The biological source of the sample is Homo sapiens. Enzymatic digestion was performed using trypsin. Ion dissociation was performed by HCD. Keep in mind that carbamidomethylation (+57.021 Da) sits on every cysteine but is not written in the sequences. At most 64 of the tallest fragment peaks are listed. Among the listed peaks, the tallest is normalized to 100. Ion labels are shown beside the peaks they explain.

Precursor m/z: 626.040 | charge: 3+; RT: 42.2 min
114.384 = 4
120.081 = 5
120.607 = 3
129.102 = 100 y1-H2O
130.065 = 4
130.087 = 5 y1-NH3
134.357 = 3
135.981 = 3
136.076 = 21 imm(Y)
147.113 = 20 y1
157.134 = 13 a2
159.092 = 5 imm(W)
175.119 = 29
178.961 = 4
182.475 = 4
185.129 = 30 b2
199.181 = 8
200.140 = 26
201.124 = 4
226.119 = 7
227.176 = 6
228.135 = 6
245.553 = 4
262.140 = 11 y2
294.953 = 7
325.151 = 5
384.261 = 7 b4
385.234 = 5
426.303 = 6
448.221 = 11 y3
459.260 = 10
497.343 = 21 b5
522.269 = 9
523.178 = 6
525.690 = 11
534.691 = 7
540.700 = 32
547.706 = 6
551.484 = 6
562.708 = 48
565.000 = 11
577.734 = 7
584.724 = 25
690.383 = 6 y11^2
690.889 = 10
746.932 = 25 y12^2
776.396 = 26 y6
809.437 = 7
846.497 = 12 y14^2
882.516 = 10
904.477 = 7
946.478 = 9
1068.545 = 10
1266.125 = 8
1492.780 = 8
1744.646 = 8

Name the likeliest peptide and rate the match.
1) LAAKLLAKYKSLQWDK (almost certain, 99%)

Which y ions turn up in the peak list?
y1, y2, y3, y6, y11, y12 and y14.

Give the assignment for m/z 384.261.
The annotation at m/z 384.261 is b4, which stands for the first 4 residues (LAAK), charge 1+.